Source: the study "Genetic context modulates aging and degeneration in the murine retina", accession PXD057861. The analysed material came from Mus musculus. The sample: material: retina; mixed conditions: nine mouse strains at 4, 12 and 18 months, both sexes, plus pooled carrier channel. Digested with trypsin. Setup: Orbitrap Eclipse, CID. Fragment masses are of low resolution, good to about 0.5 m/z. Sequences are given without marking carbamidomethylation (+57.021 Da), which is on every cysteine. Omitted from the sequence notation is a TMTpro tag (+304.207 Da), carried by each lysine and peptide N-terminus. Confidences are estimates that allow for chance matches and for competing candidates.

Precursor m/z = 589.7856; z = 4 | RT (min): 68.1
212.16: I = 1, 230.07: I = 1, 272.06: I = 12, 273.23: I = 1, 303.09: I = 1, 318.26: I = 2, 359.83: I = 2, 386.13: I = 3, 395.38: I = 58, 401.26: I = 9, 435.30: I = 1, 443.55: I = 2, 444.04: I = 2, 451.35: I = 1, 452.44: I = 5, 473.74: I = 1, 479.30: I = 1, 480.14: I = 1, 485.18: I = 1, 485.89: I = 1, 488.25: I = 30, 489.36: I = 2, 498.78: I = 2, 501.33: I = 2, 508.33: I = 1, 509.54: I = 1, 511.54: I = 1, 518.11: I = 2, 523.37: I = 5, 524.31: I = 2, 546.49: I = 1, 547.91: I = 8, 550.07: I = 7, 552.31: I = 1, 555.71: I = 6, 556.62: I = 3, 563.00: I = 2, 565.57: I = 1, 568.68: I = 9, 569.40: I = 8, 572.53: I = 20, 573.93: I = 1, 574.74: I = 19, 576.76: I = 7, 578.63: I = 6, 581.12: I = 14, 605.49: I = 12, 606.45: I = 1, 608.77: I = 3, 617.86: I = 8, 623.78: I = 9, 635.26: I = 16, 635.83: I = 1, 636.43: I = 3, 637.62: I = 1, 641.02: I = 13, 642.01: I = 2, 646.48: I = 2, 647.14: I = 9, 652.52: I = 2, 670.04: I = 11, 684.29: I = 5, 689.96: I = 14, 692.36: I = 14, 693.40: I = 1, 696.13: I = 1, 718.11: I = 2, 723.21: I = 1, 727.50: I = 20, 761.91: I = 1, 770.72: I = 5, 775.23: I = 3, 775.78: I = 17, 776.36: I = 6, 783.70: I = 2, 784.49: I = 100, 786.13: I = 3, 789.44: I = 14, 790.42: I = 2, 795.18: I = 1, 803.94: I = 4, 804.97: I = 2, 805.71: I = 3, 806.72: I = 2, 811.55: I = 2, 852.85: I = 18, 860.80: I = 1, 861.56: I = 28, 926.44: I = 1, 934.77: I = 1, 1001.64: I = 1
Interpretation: YHIYNVDEDNPGFSEPR (confidence 99%)
Modified residues: only the fixed ones
Calculated mass: 2355.1092 Da
Bond coverage: 10 of 16
Fragment assignments: y2 at 272.06, y5 2+ at 318.26, y7 2+ at 395.38, y3 at 401.26, y8 2+ at 452.44, y4 at 488.25, y4 13C at 489.36, b6 2+ at 547.91, y10 2+ at 574.74, b7 2+ or b2 at 605.49, y5 at 635.26, b8 2+ at 670.04, y6 at 692.36, y6 13C at 693.40, b9 2+ at 727.50, b10 2+ at 784.49, y7 at 789.44, y7 13C at 790.42, b12 2+ at 861.56